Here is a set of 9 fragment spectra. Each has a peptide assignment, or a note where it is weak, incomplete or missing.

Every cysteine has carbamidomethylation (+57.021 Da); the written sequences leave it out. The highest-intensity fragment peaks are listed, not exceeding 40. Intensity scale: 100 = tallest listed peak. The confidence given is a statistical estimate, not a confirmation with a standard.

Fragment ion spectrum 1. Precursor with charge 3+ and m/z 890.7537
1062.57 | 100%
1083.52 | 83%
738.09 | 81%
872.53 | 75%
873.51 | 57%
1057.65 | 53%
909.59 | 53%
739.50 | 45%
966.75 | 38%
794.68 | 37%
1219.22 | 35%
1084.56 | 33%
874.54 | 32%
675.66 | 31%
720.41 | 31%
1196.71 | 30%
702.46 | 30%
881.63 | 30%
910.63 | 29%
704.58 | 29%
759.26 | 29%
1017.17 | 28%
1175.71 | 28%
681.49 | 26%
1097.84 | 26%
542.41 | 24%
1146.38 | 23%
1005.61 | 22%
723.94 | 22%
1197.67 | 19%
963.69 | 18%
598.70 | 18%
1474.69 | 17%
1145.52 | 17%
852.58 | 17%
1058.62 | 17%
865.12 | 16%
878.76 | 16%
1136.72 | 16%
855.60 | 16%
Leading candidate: DYQKVQHLALHSFHNTENEGM(ox)R (about even, 60%)
Measured neutral mass: 2669.239 Da
Peak assignments: 542.41: b9(2+), 738.09: y12(2+), 794.68: y13(2+), 852.58: y7 or y21(3+), 1083.52: b9, 1084.56: b9 M+1, 1146.38: b19(2+), 1196.71: b10 or y20(2+), 1474.69: y12

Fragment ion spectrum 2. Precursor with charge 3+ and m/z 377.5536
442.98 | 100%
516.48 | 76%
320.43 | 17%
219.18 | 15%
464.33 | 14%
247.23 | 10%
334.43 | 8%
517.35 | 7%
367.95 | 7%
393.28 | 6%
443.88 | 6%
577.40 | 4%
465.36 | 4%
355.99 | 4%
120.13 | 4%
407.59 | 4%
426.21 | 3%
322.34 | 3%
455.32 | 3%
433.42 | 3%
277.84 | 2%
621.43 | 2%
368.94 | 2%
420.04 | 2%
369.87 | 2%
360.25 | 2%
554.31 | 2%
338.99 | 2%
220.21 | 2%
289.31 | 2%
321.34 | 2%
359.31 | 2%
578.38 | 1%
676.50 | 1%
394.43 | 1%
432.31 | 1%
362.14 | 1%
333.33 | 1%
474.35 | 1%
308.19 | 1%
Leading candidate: VFAHVLAAFR (almost certain, 99%)
Intensity explained: 77%; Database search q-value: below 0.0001; Measured neutral mass: 1129.639 Da; Order not shown by the fragments: A3-H4, F9-R10
Peak assignments: 120.13: F immonium, 219.18: a2, 247.23: b2, 277.84: b5(2+), 322.34: y2, 334.43: b6(2+), 393.28: y3, 394.43: y3 M+1, 442.98: y8(2+), 455.32: b4, 464.33: y4, 465.36: y4 M+1, 516.48: y9(2+), 554.31: b5, 577.40: y5, 578.38: y5 M+1, 676.50: y6

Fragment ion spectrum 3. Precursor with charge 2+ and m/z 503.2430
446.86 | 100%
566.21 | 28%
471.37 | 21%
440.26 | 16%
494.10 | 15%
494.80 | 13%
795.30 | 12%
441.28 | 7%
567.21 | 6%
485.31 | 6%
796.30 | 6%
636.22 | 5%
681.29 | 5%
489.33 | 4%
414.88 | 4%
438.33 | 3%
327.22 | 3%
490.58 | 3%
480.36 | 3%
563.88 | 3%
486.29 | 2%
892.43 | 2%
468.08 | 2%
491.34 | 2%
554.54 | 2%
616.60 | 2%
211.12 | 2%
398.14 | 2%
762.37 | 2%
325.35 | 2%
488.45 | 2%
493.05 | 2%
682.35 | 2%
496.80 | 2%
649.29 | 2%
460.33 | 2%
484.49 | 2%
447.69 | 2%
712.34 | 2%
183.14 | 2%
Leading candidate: LPNDPM(ox)FR (highly likely, 95%)
Intensity explained: 65%; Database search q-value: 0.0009; Measured neutral mass: 1004.471 Da; Order not shown by the fragments: P5-R8
Peak assignments: 440.26: b4, 441.28: b4 M+1, 446.86: y7(2+), 494.10: precursor-18(2+), 566.21: y4, 567.21: y4 M+1, 681.29: y5, 682.35: y5 M+1, 795.30: y6, 796.30: y6 M+1

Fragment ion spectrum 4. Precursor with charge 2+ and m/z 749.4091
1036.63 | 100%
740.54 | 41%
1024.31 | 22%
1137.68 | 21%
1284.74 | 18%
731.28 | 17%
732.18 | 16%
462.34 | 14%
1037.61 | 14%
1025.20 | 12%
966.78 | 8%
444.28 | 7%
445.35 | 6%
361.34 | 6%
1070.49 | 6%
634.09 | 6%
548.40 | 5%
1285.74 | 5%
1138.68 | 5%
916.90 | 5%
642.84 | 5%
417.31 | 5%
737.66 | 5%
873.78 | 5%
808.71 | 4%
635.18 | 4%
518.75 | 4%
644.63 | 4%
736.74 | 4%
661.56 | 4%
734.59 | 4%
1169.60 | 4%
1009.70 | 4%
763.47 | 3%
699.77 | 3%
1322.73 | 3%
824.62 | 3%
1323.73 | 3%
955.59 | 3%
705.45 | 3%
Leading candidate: VNFTPDYIFLLR (almost certain, 99%)
Intensity explained: 62%; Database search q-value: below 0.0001; Measured neutral mass: 1496.804 Da; Order not shown by the fragments: V1-N2, P5-D6, F9-L11
Peak assignments: 361.34: b3, 444.28: b4-18, 462.34: b4, 518.75: y8(2+), 548.40: y4, 642.84: y10(2+), 661.56: y5, 740.54: precursor-18(2+), 824.62: y6, 1036.63: y8, 1037.61: y8 M+1, 1137.68: y9, 1138.68: y9 M+1, 1284.74: y10, 1285.74: y10 M+1, 1323.73: b11

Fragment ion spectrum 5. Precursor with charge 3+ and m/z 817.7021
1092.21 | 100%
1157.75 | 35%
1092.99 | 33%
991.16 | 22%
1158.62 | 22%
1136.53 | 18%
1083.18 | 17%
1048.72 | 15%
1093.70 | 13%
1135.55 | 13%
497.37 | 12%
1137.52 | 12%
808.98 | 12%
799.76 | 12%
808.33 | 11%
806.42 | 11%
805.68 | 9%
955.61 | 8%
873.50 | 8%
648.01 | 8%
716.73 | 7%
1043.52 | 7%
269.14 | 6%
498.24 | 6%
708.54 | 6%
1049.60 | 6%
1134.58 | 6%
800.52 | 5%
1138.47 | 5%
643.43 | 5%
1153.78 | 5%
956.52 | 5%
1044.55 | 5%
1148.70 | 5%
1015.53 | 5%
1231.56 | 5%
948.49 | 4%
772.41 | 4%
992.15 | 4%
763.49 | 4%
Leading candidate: HMSDASSNIVDLEESERESTSK (highly likely, 90%)
Intensity explained: 50%; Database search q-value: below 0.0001; Measured neutral mass: 2450.084 Da; Order not shown by the fragments: S6-D11, L12-S15, E16-E18, S19-K22
Peak assignments: 269.14: b2, 648.01: y11(2+), 772.41: y21(3+), 799.76: b15-18(2+), 808.33: b15(2+), 955.61: y17(2+), 991.16: y18(2+), 1015.53: b18(2+), 1048.72: y19(2+), 1083.18: y20-18(2+), 1092.21: y20(2+), 1148.70: y21-18(2+), 1157.75: y21(2+) or b11

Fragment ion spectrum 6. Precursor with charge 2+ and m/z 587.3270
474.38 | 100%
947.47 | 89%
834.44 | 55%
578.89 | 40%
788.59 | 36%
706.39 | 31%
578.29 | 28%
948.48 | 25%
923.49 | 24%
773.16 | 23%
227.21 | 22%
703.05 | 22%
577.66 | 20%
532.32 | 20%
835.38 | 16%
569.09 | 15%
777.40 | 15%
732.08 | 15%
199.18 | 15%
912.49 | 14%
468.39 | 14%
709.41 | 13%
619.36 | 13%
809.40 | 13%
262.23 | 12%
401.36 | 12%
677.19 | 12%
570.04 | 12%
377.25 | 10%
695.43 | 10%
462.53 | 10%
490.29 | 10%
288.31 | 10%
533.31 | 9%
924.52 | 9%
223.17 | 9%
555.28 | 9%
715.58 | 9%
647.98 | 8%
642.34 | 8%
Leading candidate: IIIGASELDSR (almost certain, 99%)
Intensity explained: 57%; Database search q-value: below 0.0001; Measured neutral mass: 1172.639 Da; Order not shown by the fragments: S10-R11
Peak assignments: 199.18: a2, 227.21: b2, 262.23: y2, 377.25: y3, 468.39: b5, 474.38: y9(2+), 490.29: y4, 555.28: b6, 578.29: precursor-18(2+), 619.36: y5, 706.39: y6, 777.40: y7, 834.44: y8, 835.38: y8 M+1, 912.49: b9, 947.47: y9, 948.48: y9 M+1

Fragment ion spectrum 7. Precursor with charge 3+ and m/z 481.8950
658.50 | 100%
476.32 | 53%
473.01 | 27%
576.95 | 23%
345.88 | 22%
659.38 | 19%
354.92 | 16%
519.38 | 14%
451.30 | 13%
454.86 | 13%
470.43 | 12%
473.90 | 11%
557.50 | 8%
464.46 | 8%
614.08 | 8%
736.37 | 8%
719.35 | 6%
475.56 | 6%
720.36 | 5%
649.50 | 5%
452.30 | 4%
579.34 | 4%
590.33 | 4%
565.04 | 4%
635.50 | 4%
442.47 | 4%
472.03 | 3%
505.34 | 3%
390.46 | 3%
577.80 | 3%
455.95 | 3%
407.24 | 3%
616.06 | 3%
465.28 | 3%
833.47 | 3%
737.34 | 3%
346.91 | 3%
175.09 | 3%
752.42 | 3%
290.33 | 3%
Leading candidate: KYDEAEEKFER (almost certain, 99%)
Intensity explained: 67%; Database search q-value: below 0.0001; Measured neutral mass: 1442.663 Da; Order not shown by the fragments: A5-E6, F9-E10
Peak assignments: 175.09: y1, 290.33: y4(2+), 345.88: y5-18(2+), 354.92: y5(2+), 407.24: b3, 451.30: y3, 452.30: y3 M+1, 454.86: y7(2+), 476.32: precursor-18(3+), 519.38: y8(2+), 576.95: y9(2+), 579.34: y4, 590.33: b5-17, 635.50: b10(2+), 658.50: y10(2+), 719.35: b6-17, 736.37: b6, 737.34: b6 M+1

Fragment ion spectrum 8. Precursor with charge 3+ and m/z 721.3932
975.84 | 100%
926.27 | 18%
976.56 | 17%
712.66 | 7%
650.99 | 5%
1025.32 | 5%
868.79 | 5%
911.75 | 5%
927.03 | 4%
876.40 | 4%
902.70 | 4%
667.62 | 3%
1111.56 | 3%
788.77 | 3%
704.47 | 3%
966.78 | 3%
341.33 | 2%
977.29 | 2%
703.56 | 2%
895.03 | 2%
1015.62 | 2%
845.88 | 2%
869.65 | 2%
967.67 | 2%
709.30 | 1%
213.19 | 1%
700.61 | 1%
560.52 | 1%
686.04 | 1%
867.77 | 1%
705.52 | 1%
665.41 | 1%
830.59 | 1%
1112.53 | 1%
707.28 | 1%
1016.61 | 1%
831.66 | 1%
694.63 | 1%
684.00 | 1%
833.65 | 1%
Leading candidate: IVVDCIETIHDLLQTAPPK (highly likely, 90%)
Intensity explained: 67%; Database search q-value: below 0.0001; Measured neutral mass: 2161.158 Da; Order not shown by the fragments: I6-E7, T8-T15, P17-K19
Peak assignments: 341.33: y3, 650.99: y17(3+), 667.62: y12(2+), 788.77: y14(2+), 868.79: y15(2+), 876.40: b15(2+), 911.75: b16(2+), 926.27: y16(2+), 975.84: y17(2+), 1025.32: y18(2+)

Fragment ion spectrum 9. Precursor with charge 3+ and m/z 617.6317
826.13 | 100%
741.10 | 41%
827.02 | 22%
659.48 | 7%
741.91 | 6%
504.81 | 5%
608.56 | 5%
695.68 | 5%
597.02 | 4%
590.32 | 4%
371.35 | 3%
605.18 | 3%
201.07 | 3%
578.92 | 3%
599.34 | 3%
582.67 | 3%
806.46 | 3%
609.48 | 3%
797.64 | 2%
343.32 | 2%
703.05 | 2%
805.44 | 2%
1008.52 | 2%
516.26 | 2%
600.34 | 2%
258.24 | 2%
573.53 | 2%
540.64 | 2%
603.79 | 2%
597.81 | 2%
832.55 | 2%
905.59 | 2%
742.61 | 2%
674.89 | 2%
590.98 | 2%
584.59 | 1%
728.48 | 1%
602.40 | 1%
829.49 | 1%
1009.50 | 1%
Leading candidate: TVGIYYDDPEVVESHK (highly likely, 90%)
Intensity explained: 61%; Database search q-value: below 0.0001; Measured neutral mass: 1849.873 Da; Order not shown by the fragments: T1-V2, I4-Y5, Y6-V11, V12-K16
Peak assignments: 201.07: b2, 343.32: a4, 516.26: b5-18, 599.34: y5, 659.48: y11(2+), 741.10: y12(2+) or b13(2+), 797.64: y13(2+), 826.13: y14(2+)

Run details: The sample is from Magallana gigas. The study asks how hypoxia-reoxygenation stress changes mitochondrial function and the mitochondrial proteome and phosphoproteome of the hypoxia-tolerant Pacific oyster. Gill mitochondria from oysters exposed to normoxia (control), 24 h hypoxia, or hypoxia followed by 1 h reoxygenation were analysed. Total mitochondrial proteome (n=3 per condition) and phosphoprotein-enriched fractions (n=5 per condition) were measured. Digestion enzyme: trypsin. Expect fragment mass errors of up to 0.5 m/z.